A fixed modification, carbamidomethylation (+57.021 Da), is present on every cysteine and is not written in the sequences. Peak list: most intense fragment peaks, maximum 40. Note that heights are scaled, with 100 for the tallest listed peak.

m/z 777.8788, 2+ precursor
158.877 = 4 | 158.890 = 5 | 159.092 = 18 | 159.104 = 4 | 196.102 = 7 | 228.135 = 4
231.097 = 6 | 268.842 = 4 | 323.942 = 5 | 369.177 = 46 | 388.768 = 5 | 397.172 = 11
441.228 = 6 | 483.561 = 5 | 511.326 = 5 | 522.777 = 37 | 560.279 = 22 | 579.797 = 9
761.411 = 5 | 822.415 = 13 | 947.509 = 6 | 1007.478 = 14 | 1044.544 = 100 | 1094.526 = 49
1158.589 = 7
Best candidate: [-17.0265]-QGDINPWDETLRK
Conf.: high
Alternatives: none in contention
Elemental formula: C68H103N19O23
Precursor mass error: -2.8 ppm
Explained intensity: 61%
Species: Caenorhabditis elegans
Labelled peaks: 159.09 = immonium W | 228.14 = int. IN | 231.10 = int. ET | 369.18 = a4 | 397.17 = b4 | 522.78 = y8++ | 579.80 = y9++ | 761.41 = y6 | 1044.54 = y8 | 1158.59 = y9

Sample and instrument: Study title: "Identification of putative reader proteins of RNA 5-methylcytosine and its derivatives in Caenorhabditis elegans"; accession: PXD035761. The analysed material came from Caenorhabditis elegans. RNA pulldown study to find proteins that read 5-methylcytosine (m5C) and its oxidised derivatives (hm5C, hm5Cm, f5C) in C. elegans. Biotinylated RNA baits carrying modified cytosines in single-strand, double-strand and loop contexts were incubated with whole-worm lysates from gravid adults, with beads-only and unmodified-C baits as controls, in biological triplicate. Experimental condition: material: whole worm lysate, RNA bait pulldown; time: gravid adult; medium: NGM plates with E. coli HB101. Digestion: trypsin. Recorded on Q Exactive. Fragment peaks have been charge-reduced to 1+ wherever their charge could be determined.